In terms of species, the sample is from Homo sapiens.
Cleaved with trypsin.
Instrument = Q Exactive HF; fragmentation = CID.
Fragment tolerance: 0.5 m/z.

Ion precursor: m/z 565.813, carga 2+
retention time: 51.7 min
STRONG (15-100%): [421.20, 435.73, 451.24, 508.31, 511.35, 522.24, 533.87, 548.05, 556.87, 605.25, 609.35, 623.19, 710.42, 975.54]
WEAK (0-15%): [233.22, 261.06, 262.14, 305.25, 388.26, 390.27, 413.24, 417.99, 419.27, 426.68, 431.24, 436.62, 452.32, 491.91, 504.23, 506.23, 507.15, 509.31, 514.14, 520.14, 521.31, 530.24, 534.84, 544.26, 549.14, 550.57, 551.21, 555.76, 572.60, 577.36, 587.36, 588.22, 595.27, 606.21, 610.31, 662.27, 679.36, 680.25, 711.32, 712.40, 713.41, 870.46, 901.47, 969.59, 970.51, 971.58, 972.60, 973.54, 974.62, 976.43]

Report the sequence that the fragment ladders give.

With m/z 565.813 and charge 2+, the precursor has a neutral mass of 1129.611 Da.

With water plus a proton (19.018) as the starting point, the y ladder from the C-terminus reads:
y1 451.24: +432.22 = K(+304.21)
y2 508.31: +57.07 = G
y3 609.35: +101.04 = T
y4 710.42: +101.07 = T
y5 870.46: +160.04 = C(+57.02)
From the end of the y ladder to the whole peptide (MH+): 260.16 = a mass that would fit E + M, or F + L/I, or L/I + M(+15.99), or P + Y

b ions read from the N-terminal end; the starting point is a proton (1.007):
b2 261.06: +260.05 = a mass that would fit E + M, or F + L/I, or L/I + M(+15.99), or P + Y
b3 421.20: +160.14 = C(+57.02)
b4 522.24: +101.04 = T
b5 623.19: +100.95 = T
b6 680.25: +57.06 = G
MH+ - H2O - last b ion: 432.36 = K(+304.21)

Partial sequence: [260.05]C[+57.0215]TTGK[+304.2071].

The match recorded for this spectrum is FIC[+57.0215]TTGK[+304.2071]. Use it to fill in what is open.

260.05 Da is FI, whose residues add up to 260.152.
Whole peptide: calculated 1129.613 Da, measured 1129.611.

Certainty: 99%
Peak labels: y1 451.24, y2 508.31, y3 609.35, y4 710.42, y5 870.46, y5^2 435.73, b2 261.06, b3 421.20, b4 522.24, b5 623.19, b6 680.25, y5-H2O^2 426.68, b4-H2O 504.23, b5-H2O 605.25, b6-H2O 662.27, a2 233.22, a5 595.27, parent-H2O^2 556.87, y1 M+1 452.32, y2 M+1 509.31, b5-H2O M+1 606.21, y3 M+1 610.31, y4 M+1 711.32